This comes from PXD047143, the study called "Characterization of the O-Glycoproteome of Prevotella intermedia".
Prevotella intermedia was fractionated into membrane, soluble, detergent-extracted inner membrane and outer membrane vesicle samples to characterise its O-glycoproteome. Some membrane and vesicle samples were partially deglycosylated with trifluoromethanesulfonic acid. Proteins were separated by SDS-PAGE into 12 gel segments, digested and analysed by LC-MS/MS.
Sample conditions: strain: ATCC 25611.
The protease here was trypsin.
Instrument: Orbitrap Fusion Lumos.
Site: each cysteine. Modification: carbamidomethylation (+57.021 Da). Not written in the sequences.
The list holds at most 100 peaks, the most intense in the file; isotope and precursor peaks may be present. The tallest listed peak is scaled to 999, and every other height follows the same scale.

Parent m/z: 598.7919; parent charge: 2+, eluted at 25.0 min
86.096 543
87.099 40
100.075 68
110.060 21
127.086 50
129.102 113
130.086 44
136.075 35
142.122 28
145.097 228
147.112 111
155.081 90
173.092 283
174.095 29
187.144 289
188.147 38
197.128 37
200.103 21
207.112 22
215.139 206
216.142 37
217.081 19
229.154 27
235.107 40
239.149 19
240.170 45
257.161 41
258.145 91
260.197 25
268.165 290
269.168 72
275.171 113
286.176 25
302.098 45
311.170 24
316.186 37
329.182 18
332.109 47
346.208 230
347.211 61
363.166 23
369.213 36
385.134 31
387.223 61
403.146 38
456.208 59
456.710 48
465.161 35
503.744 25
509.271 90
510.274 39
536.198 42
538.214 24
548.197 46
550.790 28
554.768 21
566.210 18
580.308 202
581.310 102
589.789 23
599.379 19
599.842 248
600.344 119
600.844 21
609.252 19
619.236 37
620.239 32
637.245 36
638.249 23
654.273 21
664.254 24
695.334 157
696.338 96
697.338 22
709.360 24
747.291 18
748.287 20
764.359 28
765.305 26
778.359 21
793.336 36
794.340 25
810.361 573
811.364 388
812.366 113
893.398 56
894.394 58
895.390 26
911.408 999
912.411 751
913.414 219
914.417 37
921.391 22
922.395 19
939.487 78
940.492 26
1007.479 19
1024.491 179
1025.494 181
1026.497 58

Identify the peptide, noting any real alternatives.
{"ATITN[+0.9840]DAYAQK": "99%"}

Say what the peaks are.
  147.112 y1
  275.171 y2
  346.208 y3
  509.271 y4
  580.308 y5
  695.334 y6
  810.361 y7
  911.408 y8
  456.208 y8(2+)
  1024.491 y9
  173.092 b2
  286.176 b3
  387.223 b4
  129.102 y1-H2O
  130.086 y1-NH3
  257.161 y2-H2O
  258.145 y2-NH3
  329.182 y3-NH3
  793.336 y7-NH3
  893.398 y8-H2O
  503.744 y9-H2O(2+)
  155.081 b2-H2O
  268.165 b3-H2O
  369.213 b4-H2O
  145.097 a2
  589.789 parent-H2O(2+)
  187.144 internal TI-CO
  197.128 internal TI-H2O
  200.103 internal AQ
  207.112 internal AY-CO
  215.139 internal TI
  217.081 internal TN[+0.9840]
  235.107 internal AY
  302.098 internal N[+0.9840]DA
  316.186 internal TIT
  332.109 internal TN[+0.9840]D
  363.166 internal YAQ
  403.146 internal TN[+0.9840]DA
  465.161 internal N[+0.9840]DAY
  86.096 immonium L/I
  136.075 immonium Y
  87.099 immonium L/I M+1
  174.095 b2 M+1
  188.147 internal TI-CO M+1
  216.142 internal TI M+1
  269.168 b3-H2O M+1
  347.211 y3 M+1
  456.710 y8(2+) M+1
  510.274 y4 M+1
  581.310 y5 M+1
  696.338 y6 M+1
  697.338 y6 M+2
  794.340 y7-NH3 M+1
  811.364 y7 M+1
  812.366 y7 M+2
  894.394 y8-H2O M+1
  895.390 y8-H2O M+2
  912.411 y8 M+1
  913.414 y8 M+2
  914.417 y8 M+3
  1025.494 y9 M+1
  1026.497 y9 M+2